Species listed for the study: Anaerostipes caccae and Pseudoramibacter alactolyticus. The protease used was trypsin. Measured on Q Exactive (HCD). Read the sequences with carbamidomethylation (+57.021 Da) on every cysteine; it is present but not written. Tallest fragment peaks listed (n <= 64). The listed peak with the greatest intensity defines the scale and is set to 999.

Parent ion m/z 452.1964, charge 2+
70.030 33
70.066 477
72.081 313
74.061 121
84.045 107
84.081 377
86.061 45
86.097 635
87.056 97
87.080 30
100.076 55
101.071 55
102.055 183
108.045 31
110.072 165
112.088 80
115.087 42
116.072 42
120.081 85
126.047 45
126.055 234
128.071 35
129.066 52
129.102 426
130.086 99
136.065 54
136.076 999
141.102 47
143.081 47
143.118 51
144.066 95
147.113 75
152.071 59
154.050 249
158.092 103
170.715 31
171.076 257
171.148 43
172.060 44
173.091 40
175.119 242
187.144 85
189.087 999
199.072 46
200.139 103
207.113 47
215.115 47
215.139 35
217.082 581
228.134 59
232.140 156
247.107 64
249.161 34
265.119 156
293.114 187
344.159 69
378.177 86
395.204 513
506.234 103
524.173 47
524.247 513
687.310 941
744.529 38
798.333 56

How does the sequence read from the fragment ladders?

Precursor (2+) at m/z 452.1964: neutral mass 902.378 Da.

y-ion series, C-terminus onward, starting at 19.018 (water plus a proton):
y1 175.119: +156.101 = R
y2 232.140: +57.021 = G
y3 395.204: +163.064 = Y
y4 524.247: +129.043 = E
y5 687.310: +163.063 = Y
Delta (MH+ - last y): 216.08 = tentatively D + T, or E + S, order unknown

That gives [gap 216.08]YEYGR; these steps do not settle the rest.

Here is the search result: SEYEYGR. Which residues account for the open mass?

SE accounts for the 216.08 gap (calc. 216.075).
Calculated mass 902.377 Da; observed 902.378 Da.

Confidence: 0.99
Explained peaks:
  84.045 E-H2O immonium
  102.055 E immonium
  112.088 R-NH3 immonium
  136.076 Y immonium
  158.092 y1-NH3
  175.119 y1
  189.087 a2
  199.072 b2-H2O
  215.115 y2-NH3
  217.082 b2
  232.140 y2
  265.119 internal-EY-CO
  293.114 internal-EY
  344.159 y5++
  378.177 y3-NH3
  395.204 y3
  506.234 y4-H2O
  524.247 y4
  687.310 y5